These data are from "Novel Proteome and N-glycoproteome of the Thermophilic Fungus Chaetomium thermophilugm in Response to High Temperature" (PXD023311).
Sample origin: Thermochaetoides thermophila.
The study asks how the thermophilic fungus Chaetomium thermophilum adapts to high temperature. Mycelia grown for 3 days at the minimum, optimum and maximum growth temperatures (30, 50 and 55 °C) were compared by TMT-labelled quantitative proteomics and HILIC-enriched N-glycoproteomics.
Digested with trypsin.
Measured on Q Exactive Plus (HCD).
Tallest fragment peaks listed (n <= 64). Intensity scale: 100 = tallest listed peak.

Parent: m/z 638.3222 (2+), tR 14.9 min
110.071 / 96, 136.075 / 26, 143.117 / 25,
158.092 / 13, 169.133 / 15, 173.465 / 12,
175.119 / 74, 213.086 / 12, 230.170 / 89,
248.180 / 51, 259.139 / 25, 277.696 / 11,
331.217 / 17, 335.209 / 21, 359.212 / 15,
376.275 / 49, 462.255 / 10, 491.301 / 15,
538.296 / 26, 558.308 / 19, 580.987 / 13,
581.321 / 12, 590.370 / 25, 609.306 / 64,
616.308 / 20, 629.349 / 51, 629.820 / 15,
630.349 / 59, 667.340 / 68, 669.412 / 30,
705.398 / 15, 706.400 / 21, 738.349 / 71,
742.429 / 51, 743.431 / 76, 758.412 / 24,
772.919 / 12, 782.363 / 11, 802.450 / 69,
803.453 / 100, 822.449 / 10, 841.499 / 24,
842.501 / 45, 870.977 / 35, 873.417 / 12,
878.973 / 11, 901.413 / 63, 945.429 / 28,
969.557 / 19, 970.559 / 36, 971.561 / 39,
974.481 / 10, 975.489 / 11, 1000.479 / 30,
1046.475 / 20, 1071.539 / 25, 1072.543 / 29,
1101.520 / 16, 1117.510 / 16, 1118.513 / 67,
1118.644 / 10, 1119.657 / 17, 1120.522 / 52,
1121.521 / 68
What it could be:
  [TMT6plex]-TYDEYVTR	confident
PTMs: a TMT 6/10/11-plex tag on the N-terminus | Chemical formula: C54[13C]4H87N12[15N]O19 | Theoretical neutral mass: 1274.6346 Da | Precursor error: -3.7 ppm | Backbone bonds with an ion: 7 of 7 | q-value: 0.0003 | Precursor neutral mass: 1274.630 Da | Stretches of unproven order: none
Peak assignments:
110.071 / 96 = ?, 136.075 / 26 = imm Y, 143.117 / 25 = ?,
158.092 / 13 = y(1)-NH3, 169.133 / 15 = ?, 173.465 / 12 = ?,
175.119 / 74 = y(1), 213.086 / 12 = ?, 230.170 / 89 = intact tag,
248.180 / 51 = ?, 259.139 / 25 = y(2)-NH3, 277.696 / 11 = ?,
331.217 / 17 = b(1), 335.209 / 21 = ?, 359.212 / 15 = ?,
376.275 / 49 = ?, 462.255 / 10 = ?, 491.301 / 15 = ?,
538.296 / 26 = y(4), 558.308 / 19 = ?, 580.987 / 13 = ?,
581.321 / 12 = ?, 590.370 / 25 = ?, 609.306 / 64 = b(3),
616.308 / 20 = ?, 629.349 / 51 = ?, 629.820 / 15 = ?,
630.349 / 59 = ?, 667.340 / 68 = y(5), 669.412 / 30 = ?,
705.398 / 15 = ?, 706.400 / 21 = ?, 738.349 / 71 = b(4),
742.429 / 51 = ?, 743.431 / 76 = ?, 758.412 / 24 = ?,
772.919 / 12 = ?, 782.363 / 11 = y(6), 802.450 / 69 = ?,
803.453 / 100 = ?, 822.449 / 10 = ?, 841.499 / 24 = ?,
842.501 / 45 = ?, 870.977 / 35 = ?, 873.417 / 12 = a(5),
878.973 / 11 = ?, 901.413 / 63 = b(5), 945.429 / 28 = y(7),
969.557 / 19 = ?, 970.559 / 36 = ?, 971.561 / 39 = ?,
974.481 / 10 = ?, 975.489 / 11 = ?, 1000.479 / 30 = b(6),
1046.475 / 20 = ?, 1071.539 / 25 = ?, 1072.543 / 29 = ?,
1101.520 / 16 = b(7), 1117.510 / 16 = ?, 1118.513 / 67 = ?,
1118.644 / 10 = ?, 1119.657 / 17 = ?, 1120.522 / 52 = ?,
1121.521 / 68 = ?